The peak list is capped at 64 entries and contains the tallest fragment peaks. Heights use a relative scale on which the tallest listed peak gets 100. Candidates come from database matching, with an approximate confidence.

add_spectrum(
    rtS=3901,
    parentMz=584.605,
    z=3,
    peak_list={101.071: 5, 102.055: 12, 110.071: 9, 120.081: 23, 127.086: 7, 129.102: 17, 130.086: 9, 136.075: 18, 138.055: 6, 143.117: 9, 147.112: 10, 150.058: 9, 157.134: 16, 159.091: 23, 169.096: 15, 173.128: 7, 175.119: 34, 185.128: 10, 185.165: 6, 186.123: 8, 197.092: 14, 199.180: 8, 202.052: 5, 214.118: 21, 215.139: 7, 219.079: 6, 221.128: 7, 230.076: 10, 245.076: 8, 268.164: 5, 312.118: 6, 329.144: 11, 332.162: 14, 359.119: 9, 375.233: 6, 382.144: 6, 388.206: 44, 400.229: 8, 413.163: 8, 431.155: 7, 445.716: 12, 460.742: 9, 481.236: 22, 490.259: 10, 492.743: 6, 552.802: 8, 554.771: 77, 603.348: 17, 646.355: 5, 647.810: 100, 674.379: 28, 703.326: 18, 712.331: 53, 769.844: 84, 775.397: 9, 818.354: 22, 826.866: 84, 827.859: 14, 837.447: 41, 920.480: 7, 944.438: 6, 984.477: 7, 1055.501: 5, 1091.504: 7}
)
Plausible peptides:
1. VNDEWFADEESVRR | very strong, 99%
Mods: none; Molecular formula: C75H110N22O27; Intensity explained: 65%; Backbone bonds with an ion: 10 of 13; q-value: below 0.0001; From protein: RBR-type E3 ubiquitin transferase (AXG93_1629s1080, A0A176WDC5); Protein's organism: Marchantia polymorpha; Residues whose order the peaks leave open: E10-R13
Fragment assignments: 102.055 is imm E | 120.081 is imm F | 159.091 is imm W | 175.119 is y1 | 186.123 is a2 | 197.092 is b2-NH3 | 214.118 is b2 | 230.076 is int(ND) | 245.076 is int(DE) | 312.118 is b3-NH3 | 329.144 is b3 | 359.119 is int(NDE) | 388.206 is y6++ | 431.155 is int(DEW) | 445.716 is y7++ | 481.236 is y8++ | 554.771 is y9++ | 646.355 is y5 | 647.810 is y10++ | 703.326 is y11-H2O++ | 712.331 is y11++ | 769.844 is y12++ | 775.397 is y6 | 818.354 is y13-NH3++ | 826.866 is y13++ | 944.438 is y8-NH3 | 1091.504 is y9-NH3

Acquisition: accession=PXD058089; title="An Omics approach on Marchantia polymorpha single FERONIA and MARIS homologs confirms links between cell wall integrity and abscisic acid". The sample was obtained from Marchantia polymorpha. Experimental condition: run type: fraction series; material: thallus with rhizoids; pooled conditions: Tak-1, Tak-2, Mpfer-1, Mpmri-1; extract: strong cation exchange fractionation; fraction: SCX fraction 8. Peptides were generated by digestion with trypsin. Peptides were fragmented with HCD and the spectra were recorded on Q Exactive Plus.